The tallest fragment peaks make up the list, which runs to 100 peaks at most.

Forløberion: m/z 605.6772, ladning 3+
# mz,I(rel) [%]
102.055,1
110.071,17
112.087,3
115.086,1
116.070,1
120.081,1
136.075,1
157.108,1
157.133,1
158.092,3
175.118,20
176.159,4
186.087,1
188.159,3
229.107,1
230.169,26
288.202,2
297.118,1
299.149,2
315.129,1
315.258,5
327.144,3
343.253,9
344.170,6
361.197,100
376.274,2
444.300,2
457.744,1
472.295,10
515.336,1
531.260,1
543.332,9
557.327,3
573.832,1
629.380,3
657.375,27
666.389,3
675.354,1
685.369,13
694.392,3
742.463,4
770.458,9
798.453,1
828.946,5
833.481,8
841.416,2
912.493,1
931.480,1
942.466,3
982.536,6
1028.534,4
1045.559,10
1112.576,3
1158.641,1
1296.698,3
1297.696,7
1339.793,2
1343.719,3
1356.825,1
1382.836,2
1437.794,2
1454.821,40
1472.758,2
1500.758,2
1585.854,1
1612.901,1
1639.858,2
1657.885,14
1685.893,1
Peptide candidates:
1. [TMT6plex]-LEANIPDK[TMT6plex]DWR, 99%
Modifications: a TMT 6/10/11-plex tag on the N-terminus and a TMT 6/10/11-plex tag on K8
Calculated mass: 1814.0092 Da
Mass error: +0.3 ppm
Intensity explained: 76%
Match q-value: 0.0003
Source protein: Uncharacterized protein (NEMVEDRAFT_v1g239775, A7RPG7)
Organism: Nematostella vectensis
Neutral mass: 1814.010 Da
Order taken from the database: P6-D7
Peaks accounted for:
- 102.055: E immonium
- 112.087: R-NH3 immonium
- 157.108: y1-H2O
- 158.092: y1-NH3
- 175.118: y1
- 186.087: int. AN
- 230.169: tag ion
- 297.118: int. EAN-H2O
- 315.129: int. EAN
- 315.258: a1
- 343.253: b1
- 344.170: y2-NH3
- 361.197: y2
- 444.300: a2
- 472.295: b2
- 515.336: a3
- 543.332: b3
- 629.380: a4
- 657.375: b4
- 685.369: int. PDK[TMT6plex]D
- 742.463: a5
- 770.458: b5
- 833.481: y4
- 931.480: y5-NH3
- 982.536: b7
- 1028.534: y6-NH3
- 1045.559: y6
- 1158.641: y7
- 1339.793: b8
- 1343.719: y9
- 1437.794: b9-NH3
- 1454.821: b9
- 1472.758: y10

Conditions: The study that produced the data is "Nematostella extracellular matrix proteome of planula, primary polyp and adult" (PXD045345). The biological material was derived from Nematostella vectensis. Sample details: material: decellularized mesoglea (extracellular matrix). The peptides come from proteins digested with trypsin. The spectra were recorded on Q Exactive.